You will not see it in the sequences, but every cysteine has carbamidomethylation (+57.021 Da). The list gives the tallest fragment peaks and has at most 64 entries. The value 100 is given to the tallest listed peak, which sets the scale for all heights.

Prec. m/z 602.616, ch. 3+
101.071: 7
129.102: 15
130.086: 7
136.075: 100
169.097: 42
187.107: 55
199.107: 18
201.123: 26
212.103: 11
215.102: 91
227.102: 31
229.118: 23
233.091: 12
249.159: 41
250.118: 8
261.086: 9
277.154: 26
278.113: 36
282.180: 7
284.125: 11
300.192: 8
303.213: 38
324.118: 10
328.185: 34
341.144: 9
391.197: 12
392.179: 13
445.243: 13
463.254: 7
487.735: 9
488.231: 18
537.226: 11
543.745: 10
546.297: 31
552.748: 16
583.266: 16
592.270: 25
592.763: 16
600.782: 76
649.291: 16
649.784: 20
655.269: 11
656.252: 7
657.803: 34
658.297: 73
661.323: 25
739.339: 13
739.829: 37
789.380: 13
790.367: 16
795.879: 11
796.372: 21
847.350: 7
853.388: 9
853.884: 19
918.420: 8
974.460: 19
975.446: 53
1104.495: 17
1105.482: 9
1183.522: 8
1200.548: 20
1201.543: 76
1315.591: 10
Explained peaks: 303.213 y2 +RK, 546.297 y4 +QD, 661.323 y5 +D, 790.367 y6 +Q[Deamidated], 918.420 y7 +Q, 975.446 y8 +G, 488.231 y8++, 1104.495 y9 +E, 552.748 y9++, 1201.543 y10 +P, 1315.591 y11 +N, 658.297 y11++, 739.829 y12++ +Y, 796.372 y13++ +L, 853.884 y14++ +D, 215.102 b2 +VD, 328.185 b3 +L, 129.102 y1-H2O, 130.086 y1-NH3, 543.745 y9-H2O++, 1183.522 y10-H2O, 592.270 y10-H2O++, 592.763 y10-NH3++, 649.291 y11-H2O++, 649.784 y11-NH3++, 187.107 a2, 300.192 a3, 199.107 internal PE-CO, 201.123 internal DL-CO, 212.103 internal NP, 227.102 internal PE, 229.118 internal DL, 249.159 internal LY-CO, 250.118 internal YN-CO, 277.154 internal LY, 278.113 internal YN, 284.125 internal PEG, 341.144 internal NPE, 391.197 internal LYN, 392.179 internal DLY, 656.252 internal PEGQQ[Deamidated]D, 101.071 imm. Q, 136.075 imm. Y
Candidates, best first: {"VDLYNPEGQQ[Deamidated]DQDRK": "60%", "VDLYNPEGQ[Deamidated]QDQDRK": "35%"}
These differ only in where the modification sits.
Protein: A-kinase anchor protein 4 (AKAP4, Q5JQC9)
Location: 26-40
Protein's organism: Homo sapiens
Neutral mass: 1804.826 Da

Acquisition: The material is from Homo sapiens. Protease for the digest: trypsin. Fragmentation was carried out by HCD.